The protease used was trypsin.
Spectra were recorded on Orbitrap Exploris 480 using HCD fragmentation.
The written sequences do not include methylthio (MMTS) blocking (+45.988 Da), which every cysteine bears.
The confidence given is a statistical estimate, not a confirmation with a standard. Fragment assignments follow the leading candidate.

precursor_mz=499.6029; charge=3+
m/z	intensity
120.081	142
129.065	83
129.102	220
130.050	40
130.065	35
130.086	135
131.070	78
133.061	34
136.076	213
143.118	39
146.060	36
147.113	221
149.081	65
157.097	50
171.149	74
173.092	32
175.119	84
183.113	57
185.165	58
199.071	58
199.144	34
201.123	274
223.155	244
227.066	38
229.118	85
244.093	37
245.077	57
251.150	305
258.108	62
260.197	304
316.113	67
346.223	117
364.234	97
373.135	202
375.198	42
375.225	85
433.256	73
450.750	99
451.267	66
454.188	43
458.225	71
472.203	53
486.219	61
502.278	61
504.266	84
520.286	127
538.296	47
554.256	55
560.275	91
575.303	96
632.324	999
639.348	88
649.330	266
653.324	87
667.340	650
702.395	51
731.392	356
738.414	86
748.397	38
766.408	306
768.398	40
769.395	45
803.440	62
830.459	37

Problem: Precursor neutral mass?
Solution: 1495.787 Da; that is (m/z − 1.00728) times 3.

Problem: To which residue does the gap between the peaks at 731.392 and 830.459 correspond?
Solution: The spacing comes out at 99.067. That corresponds to valine (V), residue mass 99.068.

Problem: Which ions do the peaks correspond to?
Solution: 129.065: internal GA, 129.102: y1-H2O, 130.086: y1-NH3, 147.113: y1, 157.097: internal VG, 171.149: internal VV-CO, 183.113: internal LS-H2O, 199.144: internal VV, 201.123: internal LS, 223.155: a2, 227.066: internal ED-H2O, 229.118: internal EV, 245.077: internal ED, 251.150: b2, 258.108: internal GAE, 260.197: y2, 316.113: internal AED, 346.223: b3-H2O, 364.234: b3, 373.135: internal GAED, 375.225: y3, 433.256: b4-H2O, 451.267: b4, 504.266: y4, 520.286: b5-H2O, 538.296: b5, 575.303: y5, 632.324: y6, 639.348: a6, 649.330: b6-H2O, 667.340: b6, 731.392: y7, 738.414: a7, 748.397: b7-H2O, 766.408: b7, 830.459: y8

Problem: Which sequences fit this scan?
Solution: HILSSEVVGAEDLK, very strong

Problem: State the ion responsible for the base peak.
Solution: You are looking at y6 at m/z 632.324, which corresponds to the last 6 residues (GAEDLK), charge 1+.

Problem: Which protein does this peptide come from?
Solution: Uncharacterized protein (AXG93_441s1190, A0A176W2S6), residues 1560 to 1573; the same sequence is also encoded elsewhere (other genes: 1).

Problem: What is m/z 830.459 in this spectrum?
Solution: The ion y8 gives the peak at m/z 830.459; it corresponds to the last 8 residues (VVGAEDLK), charge 1+.